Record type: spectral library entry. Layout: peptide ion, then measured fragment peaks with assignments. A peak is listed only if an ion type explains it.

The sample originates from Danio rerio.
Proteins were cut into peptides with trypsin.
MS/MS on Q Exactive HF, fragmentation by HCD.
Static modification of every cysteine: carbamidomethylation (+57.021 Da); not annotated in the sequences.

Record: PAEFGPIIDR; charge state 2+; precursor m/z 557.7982
[141.102, 54] [a2]
[169.097, 68] [b2]
[175.119, 50] [y1]
[298.141, 69] [b3]
[613.366, 52] [y5]
[670.389, 58] [y6]
[817.460, 69] [y7]
[946.512, 100] [y8]
[1017.542, 66] [y9]
Confidence in the match: 0.99

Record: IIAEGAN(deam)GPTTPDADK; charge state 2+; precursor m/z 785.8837
[147.114, 7] [y1]
[173.092, 9] [internal-AE-CO]
[199.181, 100] [a2]
[201.087, 20] [internal-AE]
[227.176, 74] [b2]
[258.108, 22] [internal-AEG]
[262.138, 9] [y2]
[298.213, 32] [b3]
[314.173, 9] [internal-IAE]
[329.146, 11] [internal-AEGA]
[333.174, 9] [y3]
[371.191, 8] [internal-IAEG]
[427.257, 8] [b4]
[545.257, 91] [y5]
[572.763, 9] [y12++]
[646.301, 13] [y6]
[672.797, 15] [y14++]
[844.408, 34] [y8]
[901.424, 52] [y9]
[1016.455, 70] [y10]
[1087.490, 16] [y11]
[1144.516, 45] [y12]
[1273.559, 9] [y13]
[1344.597, 45] [y14]
Confidence in the match: 0.99

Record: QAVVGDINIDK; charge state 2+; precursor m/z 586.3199
[143.118, 3] [internal-AV-CO]
[147.113, 8] [y1]
[157.097, 3] [internal-VG]
[171.113, 1] [internal-AV]
[171.149, 6] [internal-VV-CO]
[172.108, 20] [a2]
[182.093, 29] [b2-H2O]
[183.077, 5] [b2-NH3]
[199.144, 2] [internal-VV]
[200.103, 24] [b2]
[228.135, 6] [internal-IN]
[262.140, 20] [y2]
[272.125, 4] [internal-VGD]
[281.161, 18] [b3-H2O]
[282.144, 18] [b3-NH3]
[286.140, 2] [internal-GDI]
[299.172, 27] [b3]
[343.161, 4] [internal-DIN]
[357.216, 2] [y3-H2O]
[371.194, 1] [internal-VVGD]
[375.225, 6] [y3]
[380.228, 8] [b4-H2O]
[381.216, 5] [b4-NH3]
[385.209, 2] [internal-VGDI]
[398.239, 2] [b4]
[400.182, 7] [internal-GDIN]
[437.239, 5] [y8++]
[456.246, 2] [internal-DINI]
[472.241, 4] [y4-NH3]
[489.267, 15] [y4]
[552.281, 11] [b6-H2O]
[577.315, 65] [p-H2O++]
[602.353, 26] [y5]
[665.358, 4] [b7-H2O]
[717.378, 12] [y6]
[757.374, 2] [y7-NH3]
[774.399, 100] [y7]
[779.408, 13] [b8-H2O]
[873.469, 62] [y8]
[892.490, 3] [b9-H2O]
[972.538, 37] [y9]
[1007.520, 6] [b10-H2O]
[1043.567, 6] [y10]
Confidence in the match: 0.99